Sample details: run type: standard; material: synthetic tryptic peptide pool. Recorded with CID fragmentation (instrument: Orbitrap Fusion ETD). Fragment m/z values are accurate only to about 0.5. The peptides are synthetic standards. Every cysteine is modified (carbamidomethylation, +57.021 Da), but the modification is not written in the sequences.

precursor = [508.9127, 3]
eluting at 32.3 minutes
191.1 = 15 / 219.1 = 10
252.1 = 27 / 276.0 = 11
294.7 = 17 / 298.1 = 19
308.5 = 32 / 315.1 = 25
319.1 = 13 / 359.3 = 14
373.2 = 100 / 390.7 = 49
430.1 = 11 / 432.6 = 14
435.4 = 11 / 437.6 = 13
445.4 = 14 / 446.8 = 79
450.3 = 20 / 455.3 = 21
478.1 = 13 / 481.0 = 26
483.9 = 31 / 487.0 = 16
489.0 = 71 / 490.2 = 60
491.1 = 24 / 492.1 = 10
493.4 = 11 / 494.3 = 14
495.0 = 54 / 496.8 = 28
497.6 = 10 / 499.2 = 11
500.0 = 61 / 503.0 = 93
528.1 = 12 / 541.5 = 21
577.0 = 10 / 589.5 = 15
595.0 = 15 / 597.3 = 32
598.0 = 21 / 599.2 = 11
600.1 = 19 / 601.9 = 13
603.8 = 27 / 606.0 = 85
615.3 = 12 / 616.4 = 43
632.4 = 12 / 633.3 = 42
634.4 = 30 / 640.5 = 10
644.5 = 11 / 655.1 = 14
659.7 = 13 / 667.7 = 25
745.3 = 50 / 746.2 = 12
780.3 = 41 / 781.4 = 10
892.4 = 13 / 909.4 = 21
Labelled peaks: y2 = 191.1 | b4^2+ = 252.1 | b5^2+ = 308.5 | y3 = 319.1 | b6^2+ = 373.2 | y6^2+ = 390.7 | b7^2+ = 446.8 | y7^2+ = 455.3 | b11^3+ = 483.9 | b9^2+ = 603.8 | b5 = 616.4 | y5 = 633.3 | b10^2+ = 667.7 | b6 = 745.3 | b6 iso1 = 746.2 | y6 = 780.3 | y6 iso1 = 781.4 | b7 = 892.4 | y7 = 909.4
Hits:
1) HLHDLEFQWKDG [secure]
Molecular formula: C70H97N19O20 | Monoisotopic mass: 1523.7157 Da | Precursor mass error: +0.4 ppm | Cleavages seen: 7 of 11